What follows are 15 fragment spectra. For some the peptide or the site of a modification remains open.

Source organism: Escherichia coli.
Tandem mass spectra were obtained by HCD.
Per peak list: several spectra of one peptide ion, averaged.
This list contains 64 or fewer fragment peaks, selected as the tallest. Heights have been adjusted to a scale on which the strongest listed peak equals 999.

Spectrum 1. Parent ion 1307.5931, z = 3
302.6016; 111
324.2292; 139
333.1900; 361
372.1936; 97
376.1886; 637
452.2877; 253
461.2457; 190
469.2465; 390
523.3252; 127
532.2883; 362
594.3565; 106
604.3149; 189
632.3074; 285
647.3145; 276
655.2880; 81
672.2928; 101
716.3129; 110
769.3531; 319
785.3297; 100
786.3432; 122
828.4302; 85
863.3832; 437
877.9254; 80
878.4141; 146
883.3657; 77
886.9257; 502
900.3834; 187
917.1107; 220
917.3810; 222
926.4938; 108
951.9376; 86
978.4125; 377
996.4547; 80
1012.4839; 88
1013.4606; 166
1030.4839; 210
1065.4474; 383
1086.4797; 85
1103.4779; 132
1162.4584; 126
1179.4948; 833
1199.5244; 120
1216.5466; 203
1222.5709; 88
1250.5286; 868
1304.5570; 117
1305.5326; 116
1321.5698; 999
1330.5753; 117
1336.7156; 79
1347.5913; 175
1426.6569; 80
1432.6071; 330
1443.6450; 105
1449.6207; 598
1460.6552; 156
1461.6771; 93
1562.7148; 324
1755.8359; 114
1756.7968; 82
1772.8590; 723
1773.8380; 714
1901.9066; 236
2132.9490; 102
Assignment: LSNDELN(deam)MLGEM(ox)IGEQDIEPLLQAANSDSEDAQSAR
Match probability: 80%
Other contenders: LSN(deam)DELNM(ox)LGEMIGEQDIEPLLQAANSDSEDAQSAR (5%)
Protein's organism: Escherichia coli
Interpreted peaks (top candidate): 324.2292 = internal PLL, 333.1900 = y3, 452.2877 = internal PLLQ, 461.2457 = y4, 523.3252 = internal PLLQA, 532.2883 = y5, 594.3565 = internal PLLQAA, 647.3145 = y6, 655.2880 = b6-17, 716.3129 = y14-18^2+, 769.3531 = b7-18, 863.3832 = y8, 877.9254 = y17-18^2+, 878.4141 = y17-17^2+, 886.9257 = y17^2+, 900.3834 = b8-18, 978.4125 = y9, 1013.4606 = b9-18, 1065.4474 = y10, 1162.4584 = y11-17, 1179.4948 = y11, 1199.5244 = b11-18, 1222.5709 = y23^2+, 1250.5286 = y12, 1304.5570 = y13-17, 1321.5698 = y13, 1432.6071 = y14-17, 1449.6207 = y14, 1460.6552 = b13-17, 1461.6771 = b13-17 iso1, 1562.7148 = y15, 1755.8359 = y17-17, 1772.8590 = y17, 1773.8380 = y17 iso1, 1901.9066 = y18

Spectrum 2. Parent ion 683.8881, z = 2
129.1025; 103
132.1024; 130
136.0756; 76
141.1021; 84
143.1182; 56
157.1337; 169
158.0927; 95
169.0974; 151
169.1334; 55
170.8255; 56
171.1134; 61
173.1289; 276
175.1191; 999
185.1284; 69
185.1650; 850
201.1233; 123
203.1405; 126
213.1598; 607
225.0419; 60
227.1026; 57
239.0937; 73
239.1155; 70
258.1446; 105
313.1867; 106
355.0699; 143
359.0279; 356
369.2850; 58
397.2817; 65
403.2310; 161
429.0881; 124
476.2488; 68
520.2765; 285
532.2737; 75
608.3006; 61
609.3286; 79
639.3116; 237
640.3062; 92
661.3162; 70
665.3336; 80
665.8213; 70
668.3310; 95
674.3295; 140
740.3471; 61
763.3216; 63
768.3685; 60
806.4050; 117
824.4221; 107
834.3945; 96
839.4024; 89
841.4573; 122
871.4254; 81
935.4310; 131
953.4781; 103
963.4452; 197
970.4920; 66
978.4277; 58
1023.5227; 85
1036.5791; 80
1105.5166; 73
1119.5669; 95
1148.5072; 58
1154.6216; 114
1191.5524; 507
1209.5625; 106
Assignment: LVAIVTHSSQQAL
Match probability: 99%
Other contenders: -
PTMs: none | Cleavages seen: 6 of 12
Interpreted peaks: 132.1024 = y1, 185.1284 = y2-18, 185.1650 = a2, 203.1405 = y2, 213.1598 = b2, 313.1867 = y3-18, 369.2850 = a4, 397.2817 = b4, 609.3286 = b12-18^2+, 871.4254 = y8, 953.4781 = y9-17, 970.4920 = y9, 1036.5791 = b10, 1154.6216 = y11

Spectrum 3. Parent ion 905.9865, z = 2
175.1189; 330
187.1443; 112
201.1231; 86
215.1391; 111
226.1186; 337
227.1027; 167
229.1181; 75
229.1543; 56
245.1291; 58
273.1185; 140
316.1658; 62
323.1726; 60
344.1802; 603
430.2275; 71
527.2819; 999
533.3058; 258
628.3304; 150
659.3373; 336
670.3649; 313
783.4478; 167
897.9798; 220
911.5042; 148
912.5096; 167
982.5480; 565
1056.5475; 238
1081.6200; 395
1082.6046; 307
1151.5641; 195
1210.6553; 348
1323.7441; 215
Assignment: LTGN(deam)TLEVAQLHSTLGR
Match probability: 99%
Other contenders: -
PTMs: deamidation on N4 | Cleavages seen: 10 of 16 | Protein's organism: Escherichia coli
Interpreted peaks: 175.1189 = y1, 187.1443 = a2, 201.1231 = internal EV-28, 215.1391 = b2, 229.1181 = internal EV, 344.1802 = internal TLE, 533.3058 = y5, 670.3649 = y6, 783.4478 = y7, 911.5042 = y8, 912.5096 = y8 iso1, 982.5480 = y9, 1081.6200 = y10, 1210.6553 = y11, 1323.7441 = y12

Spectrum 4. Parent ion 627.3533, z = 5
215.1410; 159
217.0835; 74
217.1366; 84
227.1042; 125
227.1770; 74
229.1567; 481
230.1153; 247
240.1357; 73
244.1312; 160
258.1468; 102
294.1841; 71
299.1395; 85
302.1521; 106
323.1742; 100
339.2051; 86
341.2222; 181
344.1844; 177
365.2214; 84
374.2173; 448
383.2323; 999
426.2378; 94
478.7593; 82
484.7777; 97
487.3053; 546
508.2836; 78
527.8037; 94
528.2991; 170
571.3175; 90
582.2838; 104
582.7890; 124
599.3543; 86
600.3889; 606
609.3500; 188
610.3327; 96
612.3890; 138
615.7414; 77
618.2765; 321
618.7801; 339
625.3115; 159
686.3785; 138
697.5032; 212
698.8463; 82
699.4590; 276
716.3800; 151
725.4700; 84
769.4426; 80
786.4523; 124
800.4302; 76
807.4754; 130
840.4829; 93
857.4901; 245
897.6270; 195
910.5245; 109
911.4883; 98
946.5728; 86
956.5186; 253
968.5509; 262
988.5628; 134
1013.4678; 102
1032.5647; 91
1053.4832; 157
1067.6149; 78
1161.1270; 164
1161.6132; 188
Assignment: LVAKLEDAQVQLENNRLEQELVLLAQR
Match probability: 90%
Other contenders: -
PTMs: none | Cleavages seen: 11 of 26 | Protein's organism: Escherichia coli
Interpreted peaks: 341.2222 = internal VQL, 374.2173 = y3, 484.7777 = b9^2+, 487.3053 = y4, 600.3889 = y5, 699.4590 = y6, 769.4426 = b7, 840.4829 = b8, 911.4883 = b16^2+, 968.5509 = b9, 1032.5647 = b18^2+, 1067.6149 = b10, 1161.1270 = b20^2+, 1161.6132 = b20^2+ iso1

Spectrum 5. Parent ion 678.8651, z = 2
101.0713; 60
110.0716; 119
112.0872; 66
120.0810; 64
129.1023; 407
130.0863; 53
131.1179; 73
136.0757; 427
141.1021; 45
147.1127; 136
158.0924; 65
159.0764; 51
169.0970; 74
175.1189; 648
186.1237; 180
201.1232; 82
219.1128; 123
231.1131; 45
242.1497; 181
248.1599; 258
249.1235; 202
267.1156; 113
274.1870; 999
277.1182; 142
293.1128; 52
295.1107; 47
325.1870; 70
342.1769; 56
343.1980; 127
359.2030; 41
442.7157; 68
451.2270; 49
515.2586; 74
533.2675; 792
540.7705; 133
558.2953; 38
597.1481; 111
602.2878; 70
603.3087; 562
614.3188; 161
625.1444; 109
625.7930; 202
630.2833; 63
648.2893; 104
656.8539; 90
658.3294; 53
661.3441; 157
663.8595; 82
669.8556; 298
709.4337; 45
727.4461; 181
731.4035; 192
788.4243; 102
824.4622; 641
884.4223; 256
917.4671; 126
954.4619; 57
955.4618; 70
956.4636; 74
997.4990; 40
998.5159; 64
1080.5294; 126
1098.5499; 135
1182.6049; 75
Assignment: LQTLPRDSSPSR
Match probability: 99%
Other contenders: -
PTMs: none | Cleavages seen: 7 of 11 | Protein's organism: Escherichia coli
Interpreted peaks: 101.0713 = imm(Q), 112.0872 = imm(R-17), 158.0924 = y1-17, 175.1189 = y1, 242.1497 = b2, 325.1870 = b3-18, 342.1769 = y3-17, 343.1980 = b3, 359.2030 = y3, 442.7157 = y8-17^2+, 451.2270 = y8^2+, 515.2586 = y5-18, 533.2675 = y5, 558.2953 = y10^2+, 630.2833 = y6-18, 648.2893 = y6, 669.8556 = prec-18^2+, 709.4337 = b6, 824.4622 = b7, 884.4223 = y8-17, 997.4990 = y9-17, 998.5159 = b9, 1098.5499 = y10-17, 1182.6049 = b11

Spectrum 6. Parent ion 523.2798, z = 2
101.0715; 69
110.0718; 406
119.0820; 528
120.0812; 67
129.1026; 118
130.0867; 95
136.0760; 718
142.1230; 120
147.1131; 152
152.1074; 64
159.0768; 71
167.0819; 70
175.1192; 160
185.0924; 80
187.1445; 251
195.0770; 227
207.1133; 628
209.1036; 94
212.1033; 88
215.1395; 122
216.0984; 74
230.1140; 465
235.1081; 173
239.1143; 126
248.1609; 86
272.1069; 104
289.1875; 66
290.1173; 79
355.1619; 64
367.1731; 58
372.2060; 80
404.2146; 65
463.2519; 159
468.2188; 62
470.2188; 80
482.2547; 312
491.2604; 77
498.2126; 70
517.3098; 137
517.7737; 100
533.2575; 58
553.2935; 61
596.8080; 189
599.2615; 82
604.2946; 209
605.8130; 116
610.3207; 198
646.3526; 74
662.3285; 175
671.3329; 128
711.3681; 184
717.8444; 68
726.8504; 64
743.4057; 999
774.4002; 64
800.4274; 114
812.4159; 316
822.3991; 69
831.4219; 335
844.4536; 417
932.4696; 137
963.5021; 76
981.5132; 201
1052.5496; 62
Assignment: LTGGIAEDAAK
Match probability: 90%
Other contenders: -
PTMs: none | Cleavages seen: 8 of 10
Interpreted peaks: 129.1026 = y1-18, 130.0867 = y1-17, 147.1131 = y1, 187.1445 = a2, 215.1395 = b2, 289.1875 = y3, 404.2146 = y4, 533.2575 = y5, 604.2946 = y6, 774.4002 = y8, 831.4219 = y9, 932.4696 = y10

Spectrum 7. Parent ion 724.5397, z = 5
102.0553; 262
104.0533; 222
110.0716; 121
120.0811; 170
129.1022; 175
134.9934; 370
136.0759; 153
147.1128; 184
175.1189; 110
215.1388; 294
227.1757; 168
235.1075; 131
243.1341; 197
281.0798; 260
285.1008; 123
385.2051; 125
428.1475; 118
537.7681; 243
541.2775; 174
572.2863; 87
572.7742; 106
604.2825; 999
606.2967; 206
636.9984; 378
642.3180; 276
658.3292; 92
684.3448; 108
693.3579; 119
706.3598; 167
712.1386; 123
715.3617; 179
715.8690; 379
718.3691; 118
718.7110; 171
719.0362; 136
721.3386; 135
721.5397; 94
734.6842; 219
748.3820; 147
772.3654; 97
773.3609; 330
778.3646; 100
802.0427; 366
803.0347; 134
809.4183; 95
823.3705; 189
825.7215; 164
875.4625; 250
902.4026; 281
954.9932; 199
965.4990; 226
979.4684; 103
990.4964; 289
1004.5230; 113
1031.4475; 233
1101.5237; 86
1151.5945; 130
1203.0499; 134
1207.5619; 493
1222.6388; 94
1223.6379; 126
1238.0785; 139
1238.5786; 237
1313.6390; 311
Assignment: M(ox)HQFDKVEM(ox)VQIVRPEDSMAALEEMTGHAEK
Match probability: 80%
Other contenders: M(ox)HQFDKVEMVQIVRPEDSM(ox)AALEEMTGHAEK (10%)
Protein's organism: Escherichia coli
Interpreted peaks (top candidate): 102.0553 = imm(E), 104.0533 = imm(M), 110.0716 = imm(H), 120.0811 = imm(F), 129.1022 = y1-18, 147.1128 = y1, 285.1008 = b2, 385.2051 = internal AALE, 541.2775 = y5, 572.7742 = y10^2+, 642.3180 = y6, 734.6842 = b18^3+, 773.3609 = y7, 778.3646 = b19^3+, 802.0427 = b20^3+, 825.7215 = b21^3+, 1031.4475 = b8, 1101.5237 = b18^2+, 1238.0785 = b21^2+, 1238.5786 = b21^2+ iso1

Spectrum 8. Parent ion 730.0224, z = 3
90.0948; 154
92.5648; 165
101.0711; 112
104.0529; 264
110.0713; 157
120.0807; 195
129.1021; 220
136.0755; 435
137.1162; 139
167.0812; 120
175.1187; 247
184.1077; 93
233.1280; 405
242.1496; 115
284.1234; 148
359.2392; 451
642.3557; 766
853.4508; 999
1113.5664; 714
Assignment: LQKN(deam)ECQVMPYPNPADIAR
Match probability: 90%
Other contenders: -
PTMs: deamidation on N4 | Cleavages seen: 6 of 18 | Protein's organism: Escherichia coli
Interpreted peaks: 101.0711 = imm(Q), 104.0529 = imm(M), 136.0755 = imm(Y), 175.1187 = y1, 242.1496 = b2, 284.1234 = internal PAD, 359.2392 = y3, 642.3557 = y6, 853.4508 = y8, 1113.5664 = y10

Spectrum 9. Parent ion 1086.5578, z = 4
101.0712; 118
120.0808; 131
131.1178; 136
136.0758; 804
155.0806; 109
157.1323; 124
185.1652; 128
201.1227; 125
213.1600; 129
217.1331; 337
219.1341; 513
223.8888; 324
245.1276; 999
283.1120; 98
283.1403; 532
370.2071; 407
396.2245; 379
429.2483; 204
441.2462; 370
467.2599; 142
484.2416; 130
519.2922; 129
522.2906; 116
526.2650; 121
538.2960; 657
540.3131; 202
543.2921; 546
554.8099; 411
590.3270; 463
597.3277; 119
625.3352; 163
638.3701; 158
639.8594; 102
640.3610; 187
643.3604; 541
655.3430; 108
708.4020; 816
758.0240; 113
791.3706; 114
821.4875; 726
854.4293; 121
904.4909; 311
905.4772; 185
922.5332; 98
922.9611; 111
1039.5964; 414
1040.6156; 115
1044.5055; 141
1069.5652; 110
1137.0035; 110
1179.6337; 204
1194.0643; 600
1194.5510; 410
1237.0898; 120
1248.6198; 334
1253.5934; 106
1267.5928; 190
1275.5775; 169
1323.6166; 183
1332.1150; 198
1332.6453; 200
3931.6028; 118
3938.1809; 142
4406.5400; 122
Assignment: LQQAVDQAYTQFHSLNGGQNADYIPFLANVPGQLAAVAIVT
Match probability: 90%
Other contenders: -
PTMs: none | Cleavages seen: 11 of 40 | Protein's organism: Escherichia coli
Interpreted peaks: 101.0712 = imm(Q), 120.0808 = imm(F), 136.0758 = imm(Y), 201.1227 = y2-18, 219.1341 = y2, 283.1403 = internal PGQ, 370.2071 = b3, 396.2245 = internal PGQL, 429.2483 = internal PFLA, 441.2462 = b4, 467.2599 = internal PGQLA, 522.2906 = b5-18, 538.2960 = internal PGQLAA, 540.3131 = b5, 543.2921 = internal PFLAN, 655.3430 = b6, 854.4293 = b8, 922.9611 = b16^2+, 1039.5964 = y11, 1040.6156 = y11 iso1, 1194.0643 = b22^2+, 1194.5510 = b22^2+ iso1, 1275.5775 = b23^2+, 1323.6166 = b24-17^2+, 1332.1150 = b24^2+

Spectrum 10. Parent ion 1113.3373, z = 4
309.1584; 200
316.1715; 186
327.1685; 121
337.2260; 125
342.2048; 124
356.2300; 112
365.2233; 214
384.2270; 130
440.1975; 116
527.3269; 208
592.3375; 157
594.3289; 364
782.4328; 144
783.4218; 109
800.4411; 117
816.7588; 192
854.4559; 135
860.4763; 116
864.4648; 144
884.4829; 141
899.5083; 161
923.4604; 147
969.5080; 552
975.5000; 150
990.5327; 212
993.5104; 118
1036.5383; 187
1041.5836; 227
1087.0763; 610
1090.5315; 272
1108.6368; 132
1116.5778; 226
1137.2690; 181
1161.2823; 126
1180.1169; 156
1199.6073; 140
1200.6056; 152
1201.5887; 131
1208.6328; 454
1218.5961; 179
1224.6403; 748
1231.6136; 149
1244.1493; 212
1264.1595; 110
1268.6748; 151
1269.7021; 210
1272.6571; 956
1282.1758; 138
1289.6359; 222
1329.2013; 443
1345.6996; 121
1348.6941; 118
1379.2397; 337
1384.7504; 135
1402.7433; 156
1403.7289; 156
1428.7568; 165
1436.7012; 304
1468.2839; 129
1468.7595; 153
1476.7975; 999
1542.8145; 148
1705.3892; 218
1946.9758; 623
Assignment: MALVNLSAVAAPAGTMPVVLGAGWPGVLLHEAVGHGLEGDFNRR
Match probability: 90%
Other contenders: -
PTMs: none | Cleavages seen: 13 of 43 | Protein's organism: Escherichia coli
Interpreted peaks: 316.1715 = b3, 327.1685 = internal PAGT, 592.3375 = y4, 782.4328 = b8-18, 783.4218 = b8-17, 800.4411 = b8, 899.5083 = b9, 1041.5836 = b11, 1087.0763 = y20^2+, 1137.2690 = y33^3+, 1180.1169 = y21^2+, 1200.6056 = y10, 1201.5887 = y10 iso1, 1208.6328 = y22^2+, 1244.1493 = y23^2+, 1272.6571 = y24^2+, 1329.2013 = y25^2+, 1468.2839 = y28-17^2+, 1476.7975 = y28^2+, 1705.3892 = y33^2+

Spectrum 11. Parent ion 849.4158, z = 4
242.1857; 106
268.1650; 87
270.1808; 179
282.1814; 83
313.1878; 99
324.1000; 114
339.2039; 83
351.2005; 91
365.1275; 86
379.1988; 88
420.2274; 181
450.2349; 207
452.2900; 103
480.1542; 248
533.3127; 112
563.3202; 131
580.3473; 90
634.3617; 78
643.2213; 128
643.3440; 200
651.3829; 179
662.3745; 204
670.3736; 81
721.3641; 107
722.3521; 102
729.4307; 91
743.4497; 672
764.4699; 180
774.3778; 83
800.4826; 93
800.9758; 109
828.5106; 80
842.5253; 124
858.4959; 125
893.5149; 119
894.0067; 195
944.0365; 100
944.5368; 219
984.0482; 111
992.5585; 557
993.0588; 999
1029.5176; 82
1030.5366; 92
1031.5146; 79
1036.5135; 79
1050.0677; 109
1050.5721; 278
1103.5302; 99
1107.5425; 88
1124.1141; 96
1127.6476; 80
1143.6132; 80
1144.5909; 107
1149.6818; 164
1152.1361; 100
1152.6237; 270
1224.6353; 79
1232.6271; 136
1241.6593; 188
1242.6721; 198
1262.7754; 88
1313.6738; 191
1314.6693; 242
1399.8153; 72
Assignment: MLNGSHSFLAYLGYLGGYETIADTVTNPAYR
Match probability: 60%
Other contenders: -
Interpreted peaks: 721.3641 = y6, 1036.5135 = y9, 1107.5425 = y10, 1144.5909 = b21^2+

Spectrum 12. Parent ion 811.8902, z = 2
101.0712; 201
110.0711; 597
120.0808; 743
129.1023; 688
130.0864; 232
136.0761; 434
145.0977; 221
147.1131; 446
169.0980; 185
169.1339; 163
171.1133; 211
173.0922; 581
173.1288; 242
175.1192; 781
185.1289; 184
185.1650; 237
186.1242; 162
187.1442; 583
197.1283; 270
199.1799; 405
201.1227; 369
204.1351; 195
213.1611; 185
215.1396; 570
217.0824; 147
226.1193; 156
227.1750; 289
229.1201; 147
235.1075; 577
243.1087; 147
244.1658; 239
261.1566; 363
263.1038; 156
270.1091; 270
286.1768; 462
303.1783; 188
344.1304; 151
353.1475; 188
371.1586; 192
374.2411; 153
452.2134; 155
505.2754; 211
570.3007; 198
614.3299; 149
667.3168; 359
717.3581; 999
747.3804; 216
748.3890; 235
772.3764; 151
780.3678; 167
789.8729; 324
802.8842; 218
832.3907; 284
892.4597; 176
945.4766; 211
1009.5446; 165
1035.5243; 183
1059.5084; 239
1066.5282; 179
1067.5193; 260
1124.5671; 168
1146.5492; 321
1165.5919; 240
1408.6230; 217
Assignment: LTN(deam)FSNLDPDMLNK
Match probability: 99%
Other contenders: -
PTMs: deamidation on N3 | Cleavages seen: 10 of 13 | Protein's organism: Escherichia coli
Interpreted peaks: 120.0808 = imm(F), 129.1023 = y1-18, 130.0864 = y1-17, 147.1131 = y1, 187.1442 = a2, 197.1283 = b2-18, 215.1396 = b2, 261.1566 = y2, 344.1304 = internal PDM, 374.2411 = y3, 505.2754 = y4, 717.3581 = y6, 802.8842 = prec-18^2+, 832.3907 = y7, 945.4766 = y8, 1059.5084 = y9, 1146.5492 = y10

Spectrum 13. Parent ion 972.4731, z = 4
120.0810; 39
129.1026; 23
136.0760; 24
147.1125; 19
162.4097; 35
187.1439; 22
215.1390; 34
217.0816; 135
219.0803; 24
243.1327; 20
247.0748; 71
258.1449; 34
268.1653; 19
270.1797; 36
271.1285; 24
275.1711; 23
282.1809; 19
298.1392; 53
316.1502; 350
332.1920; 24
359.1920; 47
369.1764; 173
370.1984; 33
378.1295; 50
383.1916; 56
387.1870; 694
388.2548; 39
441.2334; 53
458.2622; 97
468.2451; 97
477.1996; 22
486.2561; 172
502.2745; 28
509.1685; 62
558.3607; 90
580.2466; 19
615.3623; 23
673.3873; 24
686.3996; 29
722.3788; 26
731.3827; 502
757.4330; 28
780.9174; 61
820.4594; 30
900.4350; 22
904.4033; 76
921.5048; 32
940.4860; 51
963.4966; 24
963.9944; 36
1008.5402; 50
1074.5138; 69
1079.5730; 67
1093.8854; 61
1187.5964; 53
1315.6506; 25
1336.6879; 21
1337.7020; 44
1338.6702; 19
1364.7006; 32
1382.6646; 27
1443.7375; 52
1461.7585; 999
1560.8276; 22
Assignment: MDFDVPAILGDHVTLDAGTGAVHTAPGHGPDDYVIGQK
Match probability: 60%
Other contenders: -
Interpreted peaks: 120.0810 = imm(F), 129.1026 = y1-18, 136.0760 = imm(Y), 147.1125 = y1, 219.0803 = a2, 247.0748 = b2, 258.1449 = y2-17, 275.1711 = y2, 332.1920 = y3, 509.1685 = b4, 1074.5138 = y22^2+, 1093.8854 = y33^3+, 1382.6646 = y13

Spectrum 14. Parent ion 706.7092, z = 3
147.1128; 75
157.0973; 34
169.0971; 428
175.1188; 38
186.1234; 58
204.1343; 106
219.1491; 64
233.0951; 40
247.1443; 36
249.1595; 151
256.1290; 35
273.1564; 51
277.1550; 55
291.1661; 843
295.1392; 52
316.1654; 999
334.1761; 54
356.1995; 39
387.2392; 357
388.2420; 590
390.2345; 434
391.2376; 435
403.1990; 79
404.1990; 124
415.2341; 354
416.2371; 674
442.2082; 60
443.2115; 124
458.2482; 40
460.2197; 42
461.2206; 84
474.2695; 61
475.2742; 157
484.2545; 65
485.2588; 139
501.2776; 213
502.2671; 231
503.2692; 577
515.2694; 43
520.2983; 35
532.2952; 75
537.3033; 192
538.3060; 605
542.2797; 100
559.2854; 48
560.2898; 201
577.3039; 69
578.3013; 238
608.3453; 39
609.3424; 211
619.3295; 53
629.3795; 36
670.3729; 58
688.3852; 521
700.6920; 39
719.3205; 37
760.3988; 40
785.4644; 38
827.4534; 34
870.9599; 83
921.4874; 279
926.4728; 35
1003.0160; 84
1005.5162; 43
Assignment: LYTSSWRYLYGVKPGATR
Match probability: 90%
Other contenders: -
PTMs: none | Cleavages seen: 8 of 17 | Protein's organism: Escherichia coli
Interpreted peaks: 175.1188 = y1, 249.1595 = a2, 277.1550 = b2, 484.2545 = y5-17, 501.2776 = y5, 629.3795 = y6, 785.4644 = y8, 827.4534 = y14^2+, 870.9599 = y15^2+, 921.4874 = y16^2+, 1003.0160 = y17^2+

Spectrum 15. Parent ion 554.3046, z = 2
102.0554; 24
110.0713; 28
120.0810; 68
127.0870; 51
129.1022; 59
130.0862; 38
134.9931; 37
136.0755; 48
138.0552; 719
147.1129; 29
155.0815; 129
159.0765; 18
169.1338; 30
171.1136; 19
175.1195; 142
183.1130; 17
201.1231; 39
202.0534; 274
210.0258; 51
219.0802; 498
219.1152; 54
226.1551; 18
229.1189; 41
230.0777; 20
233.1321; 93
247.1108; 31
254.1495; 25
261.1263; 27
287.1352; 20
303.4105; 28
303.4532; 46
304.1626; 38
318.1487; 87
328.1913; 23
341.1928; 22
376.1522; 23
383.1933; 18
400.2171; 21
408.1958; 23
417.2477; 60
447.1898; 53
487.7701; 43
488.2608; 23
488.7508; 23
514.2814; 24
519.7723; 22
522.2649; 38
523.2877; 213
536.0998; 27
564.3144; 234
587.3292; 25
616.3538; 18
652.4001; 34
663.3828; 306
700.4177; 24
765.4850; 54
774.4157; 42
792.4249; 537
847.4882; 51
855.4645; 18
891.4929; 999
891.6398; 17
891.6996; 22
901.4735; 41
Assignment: M(ox)IFIVFHGK
Match probability: 90%
Other contenders: -
PTMs: oxidation on M1 | Cleavages seen: 6 of 8 | Protein's organism: Escherichia coli
Interpreted peaks: 110.0713 = imm(H), 120.0810 = imm(F), 129.1022 = y1-18, 130.0862 = y1-17, 147.1129 = y1, 233.1321 = a2, 261.1263 = b2, 341.1928 = y3, 408.1958 = b3, 488.2608 = y4, 587.3292 = y5, 700.4177 = y6, 847.4882 = y7